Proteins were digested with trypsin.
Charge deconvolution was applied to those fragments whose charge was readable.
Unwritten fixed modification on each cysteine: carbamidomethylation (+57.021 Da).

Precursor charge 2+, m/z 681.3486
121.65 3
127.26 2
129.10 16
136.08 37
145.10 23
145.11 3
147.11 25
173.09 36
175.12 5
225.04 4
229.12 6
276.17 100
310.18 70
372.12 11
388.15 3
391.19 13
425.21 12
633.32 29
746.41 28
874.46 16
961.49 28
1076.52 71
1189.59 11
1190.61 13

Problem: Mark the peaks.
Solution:
276.17: y(2)
1076.52: y(9)
173.09: b(2)
633.32: y(5)
961.49: y(8)
746.41: y(6)
145.10: a(2)
874.46: y(7)
391.19: y(3)
1189.59: y(10)
229.12: internal ID
175.12: y(1)

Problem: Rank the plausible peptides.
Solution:
1. TAIDSQILEN[Deamidated]TR 0.99

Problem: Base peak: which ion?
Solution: That peak, m/z 276.17, is y(2): the last 2 residues (TR), charge 1+.

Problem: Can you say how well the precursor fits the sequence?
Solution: The expected m/z is 681.3490, making the error -0.6 ppm.

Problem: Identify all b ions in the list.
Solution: b2.